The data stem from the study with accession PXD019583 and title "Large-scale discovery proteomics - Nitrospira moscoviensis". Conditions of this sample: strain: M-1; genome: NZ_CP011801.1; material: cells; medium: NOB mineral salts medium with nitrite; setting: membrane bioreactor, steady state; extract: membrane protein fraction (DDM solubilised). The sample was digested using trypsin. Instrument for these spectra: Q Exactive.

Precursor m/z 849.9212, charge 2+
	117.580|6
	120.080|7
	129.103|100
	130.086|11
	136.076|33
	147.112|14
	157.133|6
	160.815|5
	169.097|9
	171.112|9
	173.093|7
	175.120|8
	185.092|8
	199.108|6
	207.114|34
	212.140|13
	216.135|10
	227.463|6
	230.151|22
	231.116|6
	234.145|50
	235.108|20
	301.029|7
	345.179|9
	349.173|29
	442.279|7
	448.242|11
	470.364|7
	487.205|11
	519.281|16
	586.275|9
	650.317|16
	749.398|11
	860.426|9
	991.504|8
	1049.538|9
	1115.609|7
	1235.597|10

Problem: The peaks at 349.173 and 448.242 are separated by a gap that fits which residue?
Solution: The gap equals 99.069 and corresponds to valine (V), which has a residue mass of 99.068.

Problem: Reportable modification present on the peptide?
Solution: No, none.

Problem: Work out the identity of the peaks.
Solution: 147.11 [y1 +K], 234.15 [y2 +S], 349.17 [y3 +D], 448.24 [y4 +V], 519.28 [y5 +A], 650.32 [y6 +M], 749.40 [y7 +V], 991.50 [y9 +LE], 1235.60 [y11 +DE], 235.11 [b2 +AY], 129.10 [y1-H2O], 130.09 [y1-NH3], 216.14 [y2-H2O], 860.43 [y8-H2O], 207.11 [a2], 171.11 [int(AV)], 212.14 [int(TK-H2O)], 230.15 [int(TK)], 231.12 [int(VM)], 345.18 [int(TKD)], 487.21 [int(DELE)], 136.08 [imm Y]

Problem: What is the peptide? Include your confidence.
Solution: {"AYTKDELEVMAVDSK": "very high"}

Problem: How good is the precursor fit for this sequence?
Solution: The theoretical value, m/z 849.9164, yields a relative error of +5.7 ppm.